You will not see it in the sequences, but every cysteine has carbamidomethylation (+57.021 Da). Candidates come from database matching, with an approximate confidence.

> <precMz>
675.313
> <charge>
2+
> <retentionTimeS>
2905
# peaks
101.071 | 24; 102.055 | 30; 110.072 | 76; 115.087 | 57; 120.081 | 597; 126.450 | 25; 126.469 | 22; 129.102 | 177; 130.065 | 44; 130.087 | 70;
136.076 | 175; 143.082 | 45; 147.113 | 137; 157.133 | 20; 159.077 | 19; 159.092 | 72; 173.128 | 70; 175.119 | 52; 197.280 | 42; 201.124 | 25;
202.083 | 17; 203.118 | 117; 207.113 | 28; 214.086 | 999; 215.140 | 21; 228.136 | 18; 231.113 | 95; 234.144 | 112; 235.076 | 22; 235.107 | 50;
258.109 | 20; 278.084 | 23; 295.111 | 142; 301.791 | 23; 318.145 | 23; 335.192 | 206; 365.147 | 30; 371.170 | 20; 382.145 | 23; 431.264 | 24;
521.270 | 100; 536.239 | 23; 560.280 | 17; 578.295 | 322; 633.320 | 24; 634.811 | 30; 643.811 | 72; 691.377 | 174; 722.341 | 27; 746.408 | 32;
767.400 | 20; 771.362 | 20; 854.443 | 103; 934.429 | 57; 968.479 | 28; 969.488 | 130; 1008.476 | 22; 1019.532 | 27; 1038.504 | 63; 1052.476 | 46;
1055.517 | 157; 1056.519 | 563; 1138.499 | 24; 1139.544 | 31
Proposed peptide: FM[+15.9949]SNYLGWTSK
P(correct): 0.99
Modifications: oxidation on M2
Chemical formula: C62H88N14O18S
Theoretical neutral mass: 1348.6122 Da
Intensity explained: 49%
Protein: S-adenosyl-L-methionine-dependent methyltransferase (SMACR_09155, A0A8S8ZG61)
Position in protein: 328-338
Taxon: Sordaria macrospora
Observed mass: 1348.611 Da
Peptide ends: one end was not made by the enzyme
Identified fragments: y1 (147.11) | y2 (234.14) | y3 (335.19) | y4 (521.27) | y5 (578.30) | y6 (691.38) | y7 (854.44) | y8 (968.48) | y9 (1055.52) | b2 (295.11) | b3 (382.15) | y1-H2O (129.10) | y1-NH3 (130.09) | y5-H2O (560.28) | y9-NH3 (1038.50) | b2-CH4SO (231.11) | b3-CH4SO (318.15) | b9-CH4SO (1052.48) | int. SN (202.08) | int. M[+15.9949]S (235.08) | int. SNY (365.15) | Imm-F (120.08) | Imm-Y (136.08) | Imm-W (159.09)

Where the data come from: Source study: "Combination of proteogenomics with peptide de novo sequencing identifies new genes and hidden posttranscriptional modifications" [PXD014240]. Derived from Sordaria macrospora. Experimental condition: strain: R19027 (wild type); genotype: wild type; genome: PRJNA391581; material: mycelium; time: 7 days; medium: BMM liquid medium; method: trypsin digestion, pH 8. Digestion of the proteins employed trypsin.